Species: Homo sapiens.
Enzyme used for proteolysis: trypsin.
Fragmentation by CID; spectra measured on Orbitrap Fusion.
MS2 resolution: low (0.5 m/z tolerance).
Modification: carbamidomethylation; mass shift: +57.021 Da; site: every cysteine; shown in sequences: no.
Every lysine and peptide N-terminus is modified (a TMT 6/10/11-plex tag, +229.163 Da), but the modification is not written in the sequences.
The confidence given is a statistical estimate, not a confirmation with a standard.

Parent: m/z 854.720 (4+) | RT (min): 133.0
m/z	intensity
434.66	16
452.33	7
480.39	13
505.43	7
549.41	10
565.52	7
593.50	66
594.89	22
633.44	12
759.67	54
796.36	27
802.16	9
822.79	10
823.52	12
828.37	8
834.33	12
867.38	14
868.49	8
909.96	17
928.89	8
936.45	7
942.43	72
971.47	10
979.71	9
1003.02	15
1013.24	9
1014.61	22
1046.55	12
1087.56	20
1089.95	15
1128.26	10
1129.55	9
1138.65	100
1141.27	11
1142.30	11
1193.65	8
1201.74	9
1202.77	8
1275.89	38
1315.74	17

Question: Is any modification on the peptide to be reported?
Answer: No reportable modification.

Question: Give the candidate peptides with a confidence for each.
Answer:
  SYLPPPEQPSSGSLKVEFFPHQEK, probability 0.99

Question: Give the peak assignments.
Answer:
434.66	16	?
452.33	7	a(2)
480.39	13	b(2)
505.43	7	y(2)
549.41	10	?
565.52	7	a(3)
593.50	66	b(3)
594.89	22	?
633.44	12	y(3)
759.67	54	?
796.36	27	?
802.16	9	y(17)³⁺
822.79	10	?
823.52	12	?
828.37	8	?
834.33	12	?
867.38	14	y(5)
868.49	8	y(5) 13C
909.96	17	?
928.89	8	b(21)³⁺
936.45	7	y(21)-NH3³⁺
942.43	72	?
971.47	10	b(22)³⁺
979.71	9	y(22)³⁺
1003.02	15	y(13)²⁺
1013.24	9	?
1014.61	22	y(6)
1046.55	12	y(14)²⁺
1087.56	20	?
1089.95	15	y(15)²⁺
1128.26	10	b(17)²⁺
1129.55	9	?
1138.65	100	?
1141.27	11	?
1142.30	11	?
1193.65	8	?
1201.74	9	b(18)²⁺
1202.77	8	?
1275.89	38	?
1315.74	17	?

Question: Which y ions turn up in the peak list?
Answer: y2, y3, y5, y6, y13, y14, y15, y17 and y22.

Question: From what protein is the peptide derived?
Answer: RNA-binding protein 26 (RBM26, Q5T8P6), residues 80 to 103.

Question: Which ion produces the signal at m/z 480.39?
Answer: What appears at m/z 480.39 is b(2), namely the first 2 residues (SY), charge 1+.

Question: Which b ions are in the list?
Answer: b2, b3, b17, b18, b21 and b22.